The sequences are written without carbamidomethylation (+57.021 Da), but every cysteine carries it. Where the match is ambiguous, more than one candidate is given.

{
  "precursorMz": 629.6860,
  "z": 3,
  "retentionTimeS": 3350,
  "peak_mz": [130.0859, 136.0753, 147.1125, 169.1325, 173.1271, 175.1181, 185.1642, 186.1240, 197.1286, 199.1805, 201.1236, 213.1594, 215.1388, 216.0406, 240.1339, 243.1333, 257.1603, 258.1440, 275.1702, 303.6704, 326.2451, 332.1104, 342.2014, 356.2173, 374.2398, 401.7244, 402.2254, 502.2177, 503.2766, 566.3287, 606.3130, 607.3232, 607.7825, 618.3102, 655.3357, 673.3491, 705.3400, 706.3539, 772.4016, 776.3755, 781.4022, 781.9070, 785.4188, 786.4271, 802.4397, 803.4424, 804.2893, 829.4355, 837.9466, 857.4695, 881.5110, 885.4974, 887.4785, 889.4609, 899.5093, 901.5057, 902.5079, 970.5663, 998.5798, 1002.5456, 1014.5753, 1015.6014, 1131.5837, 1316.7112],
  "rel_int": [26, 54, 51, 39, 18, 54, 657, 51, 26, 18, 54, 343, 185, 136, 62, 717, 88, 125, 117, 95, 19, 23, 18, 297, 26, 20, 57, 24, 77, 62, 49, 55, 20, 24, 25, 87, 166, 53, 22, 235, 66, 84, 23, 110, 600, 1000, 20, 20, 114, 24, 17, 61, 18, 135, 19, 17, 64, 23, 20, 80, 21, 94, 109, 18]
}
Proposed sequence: IVLSGTGKELLASDEVQK
Estimated confidence: very high
PTMs: none
Molecular formula: C82H143N21O29
Matched intensity: 43%
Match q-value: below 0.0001
Taxon: Streptococcus mutans
Order taken from the database: S4-T6, G7-K8
Assigned peaks:
* 147.1125 = y1
* 275.1702 = y2
* 374.2398 = y3
* 503.2766 = y4
* 618.3102 = y5
* 705.3400 = y6
* 776.3755 = y7
* 889.4609 = y8
* 1002.5456 = y9
* 1131.5837 = y10
* 1316.7112 = y12
* 781.4022 = y15(2+)
* 837.9466 = y16(2+)
* 887.4785 = y17(2+)
* 213.1594 = b2
* 326.2451 = b3
* 885.4974 = b9
* 998.5798 = b10
* 130.0859 = y1-17
* 257.1603 = y2-18
* 258.1440 = y2-17
* 772.4016 = y15-18(2+)
* 829.4355 = y16-17(2+)
* 185.1642 = a2
* 332.1104 = internal-SDE
* 356.2173 = internal-ELL
* 781.9070 = y15(2+) iso1

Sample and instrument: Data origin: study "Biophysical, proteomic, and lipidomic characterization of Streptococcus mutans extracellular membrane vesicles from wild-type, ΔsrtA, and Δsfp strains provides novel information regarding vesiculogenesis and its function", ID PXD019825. Sample organism: Streptococcus mutans serotype C. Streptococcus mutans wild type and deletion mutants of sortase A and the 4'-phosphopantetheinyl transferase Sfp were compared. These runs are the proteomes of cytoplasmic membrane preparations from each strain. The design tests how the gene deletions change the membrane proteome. The sample: material: cytoplasmic membrane; medium: Terleckyj defined medium; genotype: wild type. The peptides come from proteins digested with trypsin. Analysis was carried out on Q Exactive HF.